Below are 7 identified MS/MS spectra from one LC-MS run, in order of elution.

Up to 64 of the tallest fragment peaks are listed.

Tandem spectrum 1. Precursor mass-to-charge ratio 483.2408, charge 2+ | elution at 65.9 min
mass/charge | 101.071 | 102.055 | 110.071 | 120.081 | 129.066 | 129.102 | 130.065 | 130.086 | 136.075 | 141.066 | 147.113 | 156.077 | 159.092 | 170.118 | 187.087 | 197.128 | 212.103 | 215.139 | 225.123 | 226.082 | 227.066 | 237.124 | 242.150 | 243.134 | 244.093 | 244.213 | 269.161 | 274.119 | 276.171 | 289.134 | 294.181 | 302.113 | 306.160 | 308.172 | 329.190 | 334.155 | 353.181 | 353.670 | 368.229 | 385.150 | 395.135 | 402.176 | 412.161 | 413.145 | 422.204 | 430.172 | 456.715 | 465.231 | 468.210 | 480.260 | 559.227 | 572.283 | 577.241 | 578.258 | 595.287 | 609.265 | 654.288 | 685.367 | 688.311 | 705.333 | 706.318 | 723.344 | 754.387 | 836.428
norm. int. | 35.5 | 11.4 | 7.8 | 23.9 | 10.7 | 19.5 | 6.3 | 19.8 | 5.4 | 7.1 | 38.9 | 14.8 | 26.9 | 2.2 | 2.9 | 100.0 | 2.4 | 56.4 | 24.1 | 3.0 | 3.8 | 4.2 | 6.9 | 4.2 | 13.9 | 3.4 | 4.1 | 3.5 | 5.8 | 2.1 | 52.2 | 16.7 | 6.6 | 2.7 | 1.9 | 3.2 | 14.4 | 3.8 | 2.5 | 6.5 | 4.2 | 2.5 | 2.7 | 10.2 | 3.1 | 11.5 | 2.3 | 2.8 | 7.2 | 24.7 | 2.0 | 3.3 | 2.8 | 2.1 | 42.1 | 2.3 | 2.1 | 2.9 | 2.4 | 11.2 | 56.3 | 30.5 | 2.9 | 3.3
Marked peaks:
147.113: y1
294.181: y2
480.260: y3
595.287: y4
723.344: y5
836.428: y6
243.134: b2
129.102: y1-H2O
130.086: y1-NH3
276.171: y2-H2O
578.258: y4-NH3
705.333: y5-H2O
706.318: y5-NH3
225.123: b2-H2O
353.181: b3-H2O
468.210: b4-H2O
654.288: b5-H2O
102.055: a1
215.139: a2
242.150: int LQ
244.093: int QD
274.119: int DW-CO
302.113: int DW
306.160: int WF-CO
334.155: int WF
430.172: int QDW
577.241: int QDWF
101.071: Imm-Q
120.081: Imm-F
159.092: Imm-W
Rank 1: ELQDWFK [very strong, 99%]
Modifications: none
Matched intensity: 71%
Backbone bonds with an ion: 6 of 6
Residues whose order the peaks leave open: none

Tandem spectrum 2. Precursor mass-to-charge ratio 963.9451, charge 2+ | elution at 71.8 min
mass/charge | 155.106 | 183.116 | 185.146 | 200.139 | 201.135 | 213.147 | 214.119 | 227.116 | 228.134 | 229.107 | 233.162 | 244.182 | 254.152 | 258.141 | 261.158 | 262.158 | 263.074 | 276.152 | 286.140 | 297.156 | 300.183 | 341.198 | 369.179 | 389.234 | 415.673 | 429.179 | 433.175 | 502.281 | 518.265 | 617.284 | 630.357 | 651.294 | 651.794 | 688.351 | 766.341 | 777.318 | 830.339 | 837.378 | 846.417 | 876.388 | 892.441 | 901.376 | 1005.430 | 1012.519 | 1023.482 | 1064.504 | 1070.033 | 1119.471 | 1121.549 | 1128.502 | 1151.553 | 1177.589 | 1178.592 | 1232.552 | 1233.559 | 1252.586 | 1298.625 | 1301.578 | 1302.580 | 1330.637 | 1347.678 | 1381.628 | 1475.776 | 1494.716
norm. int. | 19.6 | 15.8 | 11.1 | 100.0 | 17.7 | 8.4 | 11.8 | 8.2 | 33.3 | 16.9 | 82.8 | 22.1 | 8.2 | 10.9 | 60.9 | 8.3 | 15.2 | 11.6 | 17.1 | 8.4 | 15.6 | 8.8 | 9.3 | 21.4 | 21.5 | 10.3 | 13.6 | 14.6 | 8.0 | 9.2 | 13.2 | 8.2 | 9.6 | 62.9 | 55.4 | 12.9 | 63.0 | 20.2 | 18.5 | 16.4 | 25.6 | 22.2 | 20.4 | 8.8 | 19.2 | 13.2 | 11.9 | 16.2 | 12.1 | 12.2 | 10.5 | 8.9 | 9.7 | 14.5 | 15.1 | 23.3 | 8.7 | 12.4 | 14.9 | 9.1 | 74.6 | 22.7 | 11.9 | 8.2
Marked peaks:
688.351: y6
892.441: y8
1023.482: y9
1252.586: y11
1381.628: y12
1494.716: y13
286.140: b3
433.175: b4
369.179: b4-CH4SO
258.141: a3
Rank 1: GLDM[+15.9949]IETQMGFPSDELK [very strong, 98%]
Modifications: oxidation on M4
Matched intensity: 16%
Backbone bonds with an ion: 7 of 16
Residues whose order the peaks leave open: G1-D3, T7-Q8, G10-F11, P12-K17

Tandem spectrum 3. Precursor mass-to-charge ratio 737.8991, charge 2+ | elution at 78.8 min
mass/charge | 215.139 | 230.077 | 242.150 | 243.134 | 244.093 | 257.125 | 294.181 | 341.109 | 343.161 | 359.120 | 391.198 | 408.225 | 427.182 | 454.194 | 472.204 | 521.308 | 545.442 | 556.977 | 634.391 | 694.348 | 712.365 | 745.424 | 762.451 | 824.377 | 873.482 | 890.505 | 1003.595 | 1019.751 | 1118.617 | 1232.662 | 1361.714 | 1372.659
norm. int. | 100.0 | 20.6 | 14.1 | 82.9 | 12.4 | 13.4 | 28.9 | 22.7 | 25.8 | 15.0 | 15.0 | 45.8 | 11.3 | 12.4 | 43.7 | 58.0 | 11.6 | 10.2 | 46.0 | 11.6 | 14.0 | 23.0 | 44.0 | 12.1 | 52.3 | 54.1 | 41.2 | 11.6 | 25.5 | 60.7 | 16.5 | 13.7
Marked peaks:
294.181: y2
408.225: y3
521.308: y4
634.391: y5
762.451: y6
890.505: y7
1003.595: y8
1118.617: y9
1232.662: y10
1361.714: y11
243.134: b2
472.204: b4
391.198: y3-NH3
745.424: y6-NH3
873.482: y7-NH3
454.194: b4-H2O
824.377: b7-NH3
215.139: a2
230.077: int ND
242.150: int IQ
244.093: int EN
257.125: int QQ
341.109: int END-H2O
343.161: int NDI
359.120: int END
Rank 1: IENDIQQLLNFK [very strong, 99%]
Modifications: none
Matched intensity: 91%
Backbone bonds with an ion: 10 of 11
Residues whose order the peaks leave open: F11-K12

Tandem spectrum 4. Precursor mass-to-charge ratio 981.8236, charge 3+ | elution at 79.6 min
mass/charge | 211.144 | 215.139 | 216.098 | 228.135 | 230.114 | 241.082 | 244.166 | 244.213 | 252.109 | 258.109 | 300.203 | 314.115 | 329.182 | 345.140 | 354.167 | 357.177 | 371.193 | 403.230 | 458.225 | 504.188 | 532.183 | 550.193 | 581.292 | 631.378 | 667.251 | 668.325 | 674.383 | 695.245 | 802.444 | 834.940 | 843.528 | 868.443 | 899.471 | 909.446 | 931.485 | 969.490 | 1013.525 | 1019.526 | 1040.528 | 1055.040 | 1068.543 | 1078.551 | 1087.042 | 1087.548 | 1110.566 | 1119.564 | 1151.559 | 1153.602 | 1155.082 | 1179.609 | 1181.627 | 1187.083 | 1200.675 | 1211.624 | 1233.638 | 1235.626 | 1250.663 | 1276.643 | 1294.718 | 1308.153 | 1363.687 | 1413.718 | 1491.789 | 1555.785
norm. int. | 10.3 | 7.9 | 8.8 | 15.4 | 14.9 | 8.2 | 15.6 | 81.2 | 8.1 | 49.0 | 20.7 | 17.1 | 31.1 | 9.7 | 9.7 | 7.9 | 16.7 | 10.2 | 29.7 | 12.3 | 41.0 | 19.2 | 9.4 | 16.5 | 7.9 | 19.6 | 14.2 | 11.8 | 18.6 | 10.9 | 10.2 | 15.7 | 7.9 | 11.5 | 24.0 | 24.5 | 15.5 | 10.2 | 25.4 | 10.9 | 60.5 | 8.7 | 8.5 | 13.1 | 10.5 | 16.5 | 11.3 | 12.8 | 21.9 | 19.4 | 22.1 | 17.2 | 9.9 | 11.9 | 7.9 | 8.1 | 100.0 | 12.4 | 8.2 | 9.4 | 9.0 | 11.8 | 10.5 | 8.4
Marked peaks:
403.230: y3
674.383: y6
802.444: y7
931.485: y8
1068.543: y9
1181.627: y10
1294.718: y11
1555.785: y13
834.940: y14++
1013.525: y17++
1087.042: y18++
1151.559: y19++
1187.083: y20++
1308.153: y22++
329.182: b3
458.225: b4
1491.789: y13-CH4SO
1055.040: y18-CH4SO++
1119.564: y19-CH4SO++
1155.082: y20-CH4SO++
357.177: int VQE
371.193: int QEL
1087.548: y18++ isotope
Rank 1: TVQELAEM[+15.9949]TQQLNM[+15.9949]LIHEQGTIIDR [very strong, 99%]
Modifications: oxidation on M8 and oxidation on M14
Matched intensity: 35%
Backbone bonds with an ion: 15 of 24
Residues whose order the peaks leave open: T1-Q3, T9-Q11, N13-M14, G20-I22, I23-R25

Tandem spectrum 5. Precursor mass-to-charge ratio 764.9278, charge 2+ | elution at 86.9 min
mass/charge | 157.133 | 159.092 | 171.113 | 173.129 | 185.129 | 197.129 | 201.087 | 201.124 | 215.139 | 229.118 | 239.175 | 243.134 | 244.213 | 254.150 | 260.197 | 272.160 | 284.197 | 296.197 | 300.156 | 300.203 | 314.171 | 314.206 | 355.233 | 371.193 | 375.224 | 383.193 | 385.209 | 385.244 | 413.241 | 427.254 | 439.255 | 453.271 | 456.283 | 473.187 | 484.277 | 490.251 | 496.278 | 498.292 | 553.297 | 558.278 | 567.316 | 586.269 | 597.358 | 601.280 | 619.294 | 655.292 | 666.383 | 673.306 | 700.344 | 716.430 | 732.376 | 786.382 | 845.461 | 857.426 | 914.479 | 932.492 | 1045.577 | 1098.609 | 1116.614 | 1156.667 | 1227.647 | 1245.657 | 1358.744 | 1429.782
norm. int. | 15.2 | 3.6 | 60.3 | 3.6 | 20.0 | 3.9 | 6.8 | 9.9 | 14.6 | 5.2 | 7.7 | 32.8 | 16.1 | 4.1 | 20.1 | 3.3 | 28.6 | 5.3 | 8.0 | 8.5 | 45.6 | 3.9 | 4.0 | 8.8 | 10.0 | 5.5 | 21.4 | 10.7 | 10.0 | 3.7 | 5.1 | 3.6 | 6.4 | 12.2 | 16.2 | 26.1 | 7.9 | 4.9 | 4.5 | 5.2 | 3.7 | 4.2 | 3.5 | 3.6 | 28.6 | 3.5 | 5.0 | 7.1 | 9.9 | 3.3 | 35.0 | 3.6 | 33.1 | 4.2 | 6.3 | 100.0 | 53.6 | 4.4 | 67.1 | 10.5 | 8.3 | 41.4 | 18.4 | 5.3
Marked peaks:
260.197: y2
375.224: y3
490.251: y4
619.294: y5
732.376: y6
845.461: y7
932.492: y8
1045.577: y9
1116.614: y10
1245.657: y11
1358.744: y12
1429.782: y13
171.113: b2
284.197: b3
413.241: b4
484.277: b5
597.358: b6
601.280: y5-H2O
914.479: y8-H2O
1098.609: y10-H2O
1227.647: y11-H2O
666.383: b7-H2O
385.244: a4
456.283: a5
157.133: int AL-CO
173.129: int LS-CO
185.129: int AL
201.087: int EA
201.124: int LS
215.139: int LE-CO
229.118: int DL
243.134: int LE
254.150: int ALS-H2O
272.160: int ALS
296.197: int LSL-H2O
314.171: int ALE
314.206: int LSL
385.209: int ALEA
427.254: int LEAL
473.187: int LEDD
Rank 1: VALEALSLLEDDLK [very strong, 99%]
Modifications: none
Matched intensity: 85%
Backbone bonds with an ion: 12 of 13
Residues whose order the peaks leave open: L13-K14

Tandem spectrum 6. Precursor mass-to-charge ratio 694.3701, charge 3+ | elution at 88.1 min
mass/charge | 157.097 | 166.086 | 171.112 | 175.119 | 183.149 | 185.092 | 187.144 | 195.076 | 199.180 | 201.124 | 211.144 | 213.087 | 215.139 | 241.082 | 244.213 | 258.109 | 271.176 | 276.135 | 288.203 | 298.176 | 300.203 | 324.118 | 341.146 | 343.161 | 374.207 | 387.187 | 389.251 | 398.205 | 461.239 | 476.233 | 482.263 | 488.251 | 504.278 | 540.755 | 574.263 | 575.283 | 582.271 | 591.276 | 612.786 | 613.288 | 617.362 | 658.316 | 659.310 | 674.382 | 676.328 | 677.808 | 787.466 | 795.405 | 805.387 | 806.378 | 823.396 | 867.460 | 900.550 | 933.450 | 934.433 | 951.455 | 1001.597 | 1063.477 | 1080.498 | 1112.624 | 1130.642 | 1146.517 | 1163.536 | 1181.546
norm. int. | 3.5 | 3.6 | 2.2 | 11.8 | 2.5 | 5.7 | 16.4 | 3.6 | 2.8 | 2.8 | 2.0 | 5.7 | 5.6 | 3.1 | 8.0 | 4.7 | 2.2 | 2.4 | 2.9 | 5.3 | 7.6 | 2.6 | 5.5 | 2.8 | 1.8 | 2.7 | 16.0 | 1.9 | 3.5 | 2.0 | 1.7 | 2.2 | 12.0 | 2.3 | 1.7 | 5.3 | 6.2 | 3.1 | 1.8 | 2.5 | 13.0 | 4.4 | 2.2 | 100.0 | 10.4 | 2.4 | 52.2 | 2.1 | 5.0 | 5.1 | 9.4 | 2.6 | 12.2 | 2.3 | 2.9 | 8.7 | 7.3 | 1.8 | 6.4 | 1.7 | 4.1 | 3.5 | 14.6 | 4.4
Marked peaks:
175.119: y1
288.203: y2
389.251: y3
504.278: y4
617.362: y5
674.382: y6
787.466: y7
900.550: y8
1001.597: y9
1130.642: y10
185.092: b2
298.176: b3
461.239: b4
575.283: b5
676.328: b6
823.396: b7
951.455: b8
1080.498: b9
1181.546: b10
271.176: y2-NH3
1112.624: y10-H2O
658.316: b6-H2O
805.387: b7-H2O
806.378: b7-NH3
933.450: b8-H2O
934.433: b8-NH3
1063.477: b9-NH3
1163.536: b10-H2O
157.097: a2
795.405: a7
171.112: int LG
183.149: int PL-CO
187.144: int TL-CO
211.144: int PL
215.139: int TL
258.109: int QE
276.135: int FQ
374.207: int PLY
387.187: int GLDT
488.251: int PLYN
Rank 1: SPLYNTFQETLLGLDTIR [very strong, 99%]
Modifications: none
Matched intensity: 82%
Backbone bonds with an ion: 16 of 17
Residues whose order the peaks leave open: S1-P2

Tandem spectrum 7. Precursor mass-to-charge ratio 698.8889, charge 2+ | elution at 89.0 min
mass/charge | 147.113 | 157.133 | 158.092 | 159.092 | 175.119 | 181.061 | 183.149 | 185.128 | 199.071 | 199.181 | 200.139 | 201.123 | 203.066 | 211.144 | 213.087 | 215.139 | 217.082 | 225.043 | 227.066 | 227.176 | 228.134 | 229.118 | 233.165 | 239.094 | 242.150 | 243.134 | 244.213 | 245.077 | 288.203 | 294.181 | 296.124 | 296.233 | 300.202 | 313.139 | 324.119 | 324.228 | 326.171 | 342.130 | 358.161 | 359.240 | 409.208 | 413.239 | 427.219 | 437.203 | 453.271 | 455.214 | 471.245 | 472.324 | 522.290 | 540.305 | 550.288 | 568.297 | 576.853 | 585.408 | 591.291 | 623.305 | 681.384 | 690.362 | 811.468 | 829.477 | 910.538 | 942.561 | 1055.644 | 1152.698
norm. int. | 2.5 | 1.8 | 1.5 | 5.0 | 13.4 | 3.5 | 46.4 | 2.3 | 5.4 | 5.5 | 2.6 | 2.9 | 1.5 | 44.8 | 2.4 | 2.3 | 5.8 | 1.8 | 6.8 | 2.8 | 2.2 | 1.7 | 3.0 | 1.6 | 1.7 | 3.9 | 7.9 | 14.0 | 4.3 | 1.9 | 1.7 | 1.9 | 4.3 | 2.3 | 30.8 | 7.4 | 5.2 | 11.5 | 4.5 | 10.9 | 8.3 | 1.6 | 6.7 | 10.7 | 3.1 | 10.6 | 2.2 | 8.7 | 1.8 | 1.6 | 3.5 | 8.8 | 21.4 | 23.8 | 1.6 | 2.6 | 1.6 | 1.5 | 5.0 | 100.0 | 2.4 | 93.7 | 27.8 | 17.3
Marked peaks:
175.119: y1
288.203: y2
359.240: y3
472.324: y4
585.408: y5
829.477: y7
942.561: y8
1055.644: y9
1152.698: y10
576.853: y10++
245.077: b2
342.130: b3
455.214: b4
568.297: b5
158.092: y1-NH3
811.468: y7-H2O
227.066: b2-H2O
324.119: b3-H2O
437.203: b4-H2O
550.288: b5-H2O
217.082: a2
427.219: a4
540.305: a5
157.133: int LA-CO
183.149: int PL-CO
185.128: int LA
199.181: int LI-CO
201.123: int DL-CO
211.144: int PL
213.087: int DP
215.139: int IE-CO
227.176: int LI
229.118: int DL
243.134: int IE
324.228: int PLI
326.171: int DPL
358.161: int IED
413.239: int DLLA
453.271: int PLIE
471.245: int LIED
681.384: int PLIEDL
Rank 1: EDPLIEDLLALR [very strong, 99%]
Modifications: none
Matched intensity: 89%
Backbone bonds with an ion: 9 of 11
Residues whose order the peaks leave open: E1-D2, E6-D7

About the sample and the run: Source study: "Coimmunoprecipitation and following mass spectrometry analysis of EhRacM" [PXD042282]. Derived from Entamoeba histolytica HM-1:IMSS. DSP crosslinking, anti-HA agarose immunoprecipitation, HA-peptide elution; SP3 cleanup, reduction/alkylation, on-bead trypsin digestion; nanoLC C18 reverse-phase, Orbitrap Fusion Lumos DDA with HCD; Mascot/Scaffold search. The sample: strain: HM-1:IMSS; material: trophozoites; genotype: empty vector (pEhEx-HA mock); treatment: DSP crosslinking; medium: BIS medium; extract: anti-HA co-immunoprecipitation eluate. Digested with trypsin. Instrument: Orbitrap Fusion Lumos.